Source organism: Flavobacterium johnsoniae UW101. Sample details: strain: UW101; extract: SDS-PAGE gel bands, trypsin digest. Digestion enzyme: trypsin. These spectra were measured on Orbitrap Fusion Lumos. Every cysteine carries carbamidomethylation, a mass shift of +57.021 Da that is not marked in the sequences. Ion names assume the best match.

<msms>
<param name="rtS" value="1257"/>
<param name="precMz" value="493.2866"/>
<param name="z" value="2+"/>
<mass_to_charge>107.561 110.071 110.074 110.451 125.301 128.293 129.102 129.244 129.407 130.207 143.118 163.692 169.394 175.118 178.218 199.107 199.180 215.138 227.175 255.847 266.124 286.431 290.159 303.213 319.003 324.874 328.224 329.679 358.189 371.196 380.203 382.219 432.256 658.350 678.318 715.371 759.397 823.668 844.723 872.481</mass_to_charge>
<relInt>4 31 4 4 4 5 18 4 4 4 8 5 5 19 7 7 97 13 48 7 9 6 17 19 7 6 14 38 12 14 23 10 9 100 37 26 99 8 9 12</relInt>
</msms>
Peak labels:
- 175.118: y1 +R
- 303.213: y2 +K
- 432.256: y3 +E
- 658.350: y5 +PE
- 329.679: y5 2+
- 759.397: y6 +T
- 380.203: y6 2+
- 872.481: y7 +I
- 227.175: b2 +II
- 328.224: b3 +T
- 371.196: y6-H2O 2+
- 199.180: a2
- 199.107: internal TP
- 215.138: internal IT
Putative peptide: IITPEEKR (high, 99%)
PTMs: none
Precursor error: -1.8 ppm
Matched intensity: 66%
Backbone bonds with an ion: 6 of 7
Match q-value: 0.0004
Protein: ATP-dependent zinc metalloprotease FtsH (ftsH, A5FGN4)
Location: 443-450
Species: Flavobacterium johnsoniae
Observed mass: 984.559 Da